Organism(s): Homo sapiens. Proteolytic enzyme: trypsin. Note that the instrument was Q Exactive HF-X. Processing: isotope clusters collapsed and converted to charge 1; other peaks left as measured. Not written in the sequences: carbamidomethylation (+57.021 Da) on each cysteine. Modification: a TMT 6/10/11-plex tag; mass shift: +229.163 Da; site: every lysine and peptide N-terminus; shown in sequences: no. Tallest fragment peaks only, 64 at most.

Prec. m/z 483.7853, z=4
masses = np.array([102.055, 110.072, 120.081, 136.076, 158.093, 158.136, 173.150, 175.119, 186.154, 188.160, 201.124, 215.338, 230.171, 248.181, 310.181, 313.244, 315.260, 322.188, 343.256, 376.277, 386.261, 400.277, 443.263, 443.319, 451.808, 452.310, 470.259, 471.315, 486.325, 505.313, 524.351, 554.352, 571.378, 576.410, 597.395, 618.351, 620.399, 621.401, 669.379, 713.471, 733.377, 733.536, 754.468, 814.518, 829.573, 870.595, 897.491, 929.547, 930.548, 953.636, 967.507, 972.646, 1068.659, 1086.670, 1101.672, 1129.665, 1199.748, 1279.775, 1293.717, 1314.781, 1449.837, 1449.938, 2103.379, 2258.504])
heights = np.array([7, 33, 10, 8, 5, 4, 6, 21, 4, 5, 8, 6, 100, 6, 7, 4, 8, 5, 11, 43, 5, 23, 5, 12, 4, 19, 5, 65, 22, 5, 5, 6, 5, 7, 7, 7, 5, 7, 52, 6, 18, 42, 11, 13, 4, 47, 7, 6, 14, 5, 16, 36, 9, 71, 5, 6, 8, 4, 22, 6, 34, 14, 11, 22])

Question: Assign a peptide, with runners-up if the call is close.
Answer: LGAM[Oxidation]DIDTHKK [almost certain, 99%]

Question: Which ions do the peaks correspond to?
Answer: 110.072 immonium H | 230.171 intact tag | 315.260 a(1) | 343.256 b(1) | 376.277 y(1) | 400.277 b(2) | 443.319 a(3) | 471.315 b(3) | 486.325 y(4)++ | 554.352 b(4)-CH4SO | 618.351 b(4) | 669.379 b(5)-CH4SO | 733.377 b(5) | 733.536 y(2) | 870.595 y(3) | 897.491 b(7)-CH4SO | 953.636 y(4)-H2O | 1068.659 y(5)-H2O | 1086.670 y(5) | 1199.748 y(6) | 1314.781 y(7)

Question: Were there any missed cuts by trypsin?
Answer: The enzyme failed to cut after K10, giving a count of 1.

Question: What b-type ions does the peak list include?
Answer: b1, b2, b3, b4 and b5.

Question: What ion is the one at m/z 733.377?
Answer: At m/z 733.377: b(5), corresponding to the first 5 residues (LGAMD), charge 1+.

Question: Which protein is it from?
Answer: WD repeat-containing protein 43 (WDR43, Q15061), residues 442 to 452.